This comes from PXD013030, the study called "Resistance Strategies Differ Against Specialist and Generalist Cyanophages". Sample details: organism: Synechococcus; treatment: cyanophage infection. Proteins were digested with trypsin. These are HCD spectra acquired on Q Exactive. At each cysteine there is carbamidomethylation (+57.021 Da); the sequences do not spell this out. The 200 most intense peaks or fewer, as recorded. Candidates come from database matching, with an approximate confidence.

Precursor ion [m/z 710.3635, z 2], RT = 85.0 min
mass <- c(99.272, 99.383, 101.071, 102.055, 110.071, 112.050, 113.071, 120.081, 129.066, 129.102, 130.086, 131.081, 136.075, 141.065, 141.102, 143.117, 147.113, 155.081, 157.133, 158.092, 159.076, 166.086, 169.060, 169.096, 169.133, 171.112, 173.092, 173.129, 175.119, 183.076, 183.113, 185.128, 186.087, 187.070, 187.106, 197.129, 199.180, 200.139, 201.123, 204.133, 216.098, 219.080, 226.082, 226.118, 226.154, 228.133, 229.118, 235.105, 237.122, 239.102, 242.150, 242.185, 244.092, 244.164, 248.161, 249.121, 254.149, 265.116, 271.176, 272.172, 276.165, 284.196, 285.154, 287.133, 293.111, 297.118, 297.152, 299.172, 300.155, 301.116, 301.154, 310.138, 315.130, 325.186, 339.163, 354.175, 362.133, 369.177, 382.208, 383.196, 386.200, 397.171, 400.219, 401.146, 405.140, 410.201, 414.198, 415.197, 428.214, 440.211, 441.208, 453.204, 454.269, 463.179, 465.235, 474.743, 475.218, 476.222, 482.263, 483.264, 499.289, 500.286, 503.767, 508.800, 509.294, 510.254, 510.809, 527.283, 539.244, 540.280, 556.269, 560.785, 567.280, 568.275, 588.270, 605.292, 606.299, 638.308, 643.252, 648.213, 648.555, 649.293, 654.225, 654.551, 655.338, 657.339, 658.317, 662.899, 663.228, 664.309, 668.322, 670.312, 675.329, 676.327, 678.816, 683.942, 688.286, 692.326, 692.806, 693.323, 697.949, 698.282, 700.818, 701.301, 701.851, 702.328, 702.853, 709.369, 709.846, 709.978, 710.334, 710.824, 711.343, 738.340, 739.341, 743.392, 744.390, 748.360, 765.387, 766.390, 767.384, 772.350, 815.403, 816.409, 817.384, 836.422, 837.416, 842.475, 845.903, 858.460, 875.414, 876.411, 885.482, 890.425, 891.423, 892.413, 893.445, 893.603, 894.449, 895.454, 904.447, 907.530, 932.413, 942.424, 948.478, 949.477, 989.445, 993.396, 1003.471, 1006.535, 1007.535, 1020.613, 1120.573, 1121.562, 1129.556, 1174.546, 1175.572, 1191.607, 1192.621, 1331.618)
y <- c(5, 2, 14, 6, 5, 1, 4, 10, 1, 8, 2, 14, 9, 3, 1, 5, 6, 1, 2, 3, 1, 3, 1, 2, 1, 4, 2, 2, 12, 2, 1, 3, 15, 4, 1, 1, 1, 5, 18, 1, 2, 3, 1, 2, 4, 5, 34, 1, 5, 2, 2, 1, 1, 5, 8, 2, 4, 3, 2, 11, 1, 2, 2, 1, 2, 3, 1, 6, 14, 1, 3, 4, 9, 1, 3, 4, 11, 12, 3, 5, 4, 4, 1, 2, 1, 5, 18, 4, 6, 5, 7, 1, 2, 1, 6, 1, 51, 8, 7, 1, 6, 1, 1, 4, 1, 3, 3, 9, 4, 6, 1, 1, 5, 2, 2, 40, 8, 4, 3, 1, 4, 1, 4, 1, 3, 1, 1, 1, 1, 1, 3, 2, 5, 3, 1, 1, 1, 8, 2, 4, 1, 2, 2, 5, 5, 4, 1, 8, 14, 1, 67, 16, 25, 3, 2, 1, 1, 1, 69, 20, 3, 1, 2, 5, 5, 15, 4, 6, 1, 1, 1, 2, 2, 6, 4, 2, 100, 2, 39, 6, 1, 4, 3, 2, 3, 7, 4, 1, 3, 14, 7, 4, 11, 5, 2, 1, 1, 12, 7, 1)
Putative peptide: none found
Precursor neutral mass: 1418.712 Da